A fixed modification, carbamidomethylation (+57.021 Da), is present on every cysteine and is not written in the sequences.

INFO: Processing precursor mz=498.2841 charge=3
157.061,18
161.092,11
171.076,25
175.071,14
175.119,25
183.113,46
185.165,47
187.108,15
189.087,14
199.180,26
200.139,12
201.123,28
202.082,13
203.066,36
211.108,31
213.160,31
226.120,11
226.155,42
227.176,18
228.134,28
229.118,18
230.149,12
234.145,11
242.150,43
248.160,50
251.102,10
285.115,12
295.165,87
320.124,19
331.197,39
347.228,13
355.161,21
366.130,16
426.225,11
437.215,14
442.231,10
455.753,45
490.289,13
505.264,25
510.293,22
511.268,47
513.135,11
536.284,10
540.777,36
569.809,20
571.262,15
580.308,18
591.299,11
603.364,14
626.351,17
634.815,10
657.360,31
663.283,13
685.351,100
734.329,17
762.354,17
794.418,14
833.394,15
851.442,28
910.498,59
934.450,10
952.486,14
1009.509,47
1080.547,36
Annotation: y6 (685.351), y8 (910.498), y9-H2O^2 (511.268), y8^2 (455.753), b3 (242.150), y3 (331.197), PQE internal (355.161), y10^2 (569.809), PKPQE internal (580.308), y11^2 (626.351), y2 (234.145), y4-H2O (442.231)
Leading candidate: GAILVEPKPQEPSK
P(correct): 0.90
Modifications: none | Formula: C67H113N17O21 | Monoisotopic mass: 1491.8297 Da | Precursor mass error: +0.5 ppm | Explained intensity: 27% | Cleavages seen: 6 of 13 | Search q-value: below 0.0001 | Protein: Xylose isomerase (xylA, Q5LV46) | Position in protein: 226-239 | Observed mass: 1491.830 Da
Further peaks fit a co-eluting peptide: LNSTAGTGHFYVTK, 3+, precursor 499.25. Ions: b2 (228.134), y2 (248.160), y3 (347.228), y4 (510.293), y5 (657.360), y6 (794.418), y7 (851.442), y8 (952.486), y9 (1009.509), y10 (1080.547)

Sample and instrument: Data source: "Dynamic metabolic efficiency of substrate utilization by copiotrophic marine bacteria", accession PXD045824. Organisms in this study: Alteromonas macleodii and Ruegeria pomeroyi DSS-3. Sample conditions: strain: DSS-3; material: cells; medium: glucose + acetate. For digestion, trypsin was used. The data come from Orbitrap Fusion.